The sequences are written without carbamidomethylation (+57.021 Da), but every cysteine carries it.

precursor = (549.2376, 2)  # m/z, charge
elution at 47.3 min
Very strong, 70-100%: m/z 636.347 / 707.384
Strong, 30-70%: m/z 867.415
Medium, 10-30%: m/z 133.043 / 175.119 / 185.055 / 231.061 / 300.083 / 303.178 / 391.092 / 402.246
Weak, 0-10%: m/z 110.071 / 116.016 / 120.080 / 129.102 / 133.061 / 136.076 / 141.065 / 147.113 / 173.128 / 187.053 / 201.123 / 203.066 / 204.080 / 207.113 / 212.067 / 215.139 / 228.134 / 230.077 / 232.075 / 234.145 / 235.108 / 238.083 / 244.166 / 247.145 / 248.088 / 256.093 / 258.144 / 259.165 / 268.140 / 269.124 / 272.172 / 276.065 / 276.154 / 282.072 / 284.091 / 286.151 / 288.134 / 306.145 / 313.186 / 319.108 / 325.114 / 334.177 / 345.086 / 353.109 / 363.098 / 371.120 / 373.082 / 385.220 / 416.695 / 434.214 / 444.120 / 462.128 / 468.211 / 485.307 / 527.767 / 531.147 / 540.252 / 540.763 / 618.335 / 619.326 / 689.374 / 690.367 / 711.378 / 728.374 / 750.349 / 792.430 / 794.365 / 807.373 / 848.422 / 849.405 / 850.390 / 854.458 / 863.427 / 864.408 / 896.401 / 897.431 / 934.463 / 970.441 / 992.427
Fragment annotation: 175.119 [y1], 303.178 [y2], 402.246 [y3], 636.347 [y5], 707.384 [y6], 867.415 [y7], 434.214 [y7^2+], 231.061 [b2], 391.092 [b3], 462.128 [b4], 286.151 [y2-NH3], 385.220 [y3-NH3], 618.335 [y5-H2O], 619.326 [y5-NH3], 689.374 [y6-H2O], 849.405 [y7-H2O], 850.390 [y7-NH3], 373.082 [b3-H2O], 444.120 [b4-H2O], 531.147 [b5-H2O], 203.066 [a2], 363.098 [a3], 204.080 [int CA-CO], 207.113 [int SF-CO], 228.134 [int VQ], 232.075 [int CA], 235.108 [int SF], 247.145 [int FV], 276.065 [int DC], 288.134 [int ASF-H2O], 306.145 [int ASF], 319.108 [int CAS], 334.177 [int SFV], 120.080 [immonium F], 133.043 [immonium C(cam)]
Proposed sequence: DDCASFVQR - 0.99
Elemental formula: C44H68N14O17S
Calculated mass: 1096.4608 Da
Precursor error: -0.1 ppm
Cleavages seen: 6 of 8
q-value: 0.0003
From protein: Uncharacterized protein (g.31530, A0A1B6GWY4)
Residues: 485-493

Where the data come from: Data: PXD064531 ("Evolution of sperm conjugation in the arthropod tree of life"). Recorded for this sample: organism: Cuerna striata; material: spermatostyles (pooled from several males); extract: SDS-PAGE gel slice, in-gel tryptic digest; fraction: gel slice 3. Digestion enzyme: trypsin. Source instrument: Orbitrap Fusion Lumos.